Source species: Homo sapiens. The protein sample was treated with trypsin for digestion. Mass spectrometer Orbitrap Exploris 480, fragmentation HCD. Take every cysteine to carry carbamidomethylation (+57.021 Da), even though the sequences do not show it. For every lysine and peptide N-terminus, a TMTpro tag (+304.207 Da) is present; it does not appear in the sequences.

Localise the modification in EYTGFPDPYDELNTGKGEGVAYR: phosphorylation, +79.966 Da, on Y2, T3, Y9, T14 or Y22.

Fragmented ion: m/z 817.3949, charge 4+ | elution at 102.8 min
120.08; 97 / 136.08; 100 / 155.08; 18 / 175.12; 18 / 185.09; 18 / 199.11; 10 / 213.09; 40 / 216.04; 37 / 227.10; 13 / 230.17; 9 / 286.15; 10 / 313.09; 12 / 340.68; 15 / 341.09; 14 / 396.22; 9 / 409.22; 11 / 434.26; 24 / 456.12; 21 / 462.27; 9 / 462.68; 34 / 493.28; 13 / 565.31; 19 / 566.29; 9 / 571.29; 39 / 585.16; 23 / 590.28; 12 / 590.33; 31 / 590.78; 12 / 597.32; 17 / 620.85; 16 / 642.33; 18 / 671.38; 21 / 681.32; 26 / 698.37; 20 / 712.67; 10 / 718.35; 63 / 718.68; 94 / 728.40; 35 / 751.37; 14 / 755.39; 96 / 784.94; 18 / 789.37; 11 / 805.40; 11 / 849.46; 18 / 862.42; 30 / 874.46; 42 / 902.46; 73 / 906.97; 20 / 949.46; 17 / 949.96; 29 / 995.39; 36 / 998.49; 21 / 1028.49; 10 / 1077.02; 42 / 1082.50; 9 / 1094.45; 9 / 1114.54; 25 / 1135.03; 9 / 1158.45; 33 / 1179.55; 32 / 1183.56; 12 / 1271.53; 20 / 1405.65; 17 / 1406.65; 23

The evidence from y10^2 at 671.38, y11^2 at 728.40 and y14^2 at 906.97 fits Y9 and not T14. Checked against y16^3 at 718.35, b4 at 755.39 and b5 at 902.46: Y9 fits, no fit for T3. The assignment to Y9 agrees with y16^3 at 718.35, b4 at 755.39 and b5 at 902.46, while the assignment to Y2 does not. The modification is assigned to Y9: EYTGFPDPY(ph)DELNTGKGEGVAYR.

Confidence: secure
Matched peaks: F immonium (120.08), Y immonium (136.08), y1 (175.12), int. PD-28 (185.09), int. PD (213.09), Y(ph) immonium (216.04), int. PY(ph)-28 (313.09), int. PY(ph) (341.09), y3 (409.22), b1 (434.26), int. DPY(ph) (456.12), y5 (565.31), int. PY(ph)DE (585.16), b2 (597.32), y9^2 (620.85), y10^2 (671.38), b3 (698.37), y16^3 (718.35), y16^3 13C (718.68), y11^2 (728.40), y7 (751.37), b4 (755.39), y12^2 (784.94), y13^2 (849.46), a5 (874.46), b5 (902.46), y14^2 (906.97), y15^2 (1028.49), y16^2 (1077.02), b7 (1114.54)